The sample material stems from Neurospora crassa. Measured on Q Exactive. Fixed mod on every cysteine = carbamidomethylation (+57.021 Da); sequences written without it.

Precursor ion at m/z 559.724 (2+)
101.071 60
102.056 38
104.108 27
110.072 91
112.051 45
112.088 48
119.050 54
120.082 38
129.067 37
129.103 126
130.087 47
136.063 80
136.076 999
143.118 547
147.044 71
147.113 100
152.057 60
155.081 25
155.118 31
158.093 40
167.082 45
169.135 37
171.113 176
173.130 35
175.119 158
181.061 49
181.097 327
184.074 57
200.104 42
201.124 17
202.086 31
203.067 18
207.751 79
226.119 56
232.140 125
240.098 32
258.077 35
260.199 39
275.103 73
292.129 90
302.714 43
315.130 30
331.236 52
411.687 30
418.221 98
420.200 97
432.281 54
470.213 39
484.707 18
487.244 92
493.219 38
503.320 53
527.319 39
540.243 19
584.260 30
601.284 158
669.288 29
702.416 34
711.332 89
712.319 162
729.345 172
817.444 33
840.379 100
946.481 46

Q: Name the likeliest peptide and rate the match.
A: YQQNS[Phospho]WGR
Est. probability: 99%
Other contenders: none close

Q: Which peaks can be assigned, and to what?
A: Q immonium = 101.071, R-NH3 immonium = 112.088, Y immonium = 136.076, y1-NH3+ = 158.093, y1+ = 175.119, y2+ = 232.140, b2-NH3+ = 275.103, b2+ = 292.129, y3+ = 418.221, y4-H3PO4+ = 487.244, y5-H3PO4+ = 601.284, y6-H3PO4+ = 729.345

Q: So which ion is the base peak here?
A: m/z 136.076 is due to Y immonium, that is, the immonium ion of tyrosine.

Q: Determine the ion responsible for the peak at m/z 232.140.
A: The ion y2+ gives the peak at m/z 232.140; it corresponds to the last 2 residues (GR), charge 1+.

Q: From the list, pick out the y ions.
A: y1, y2 and y3.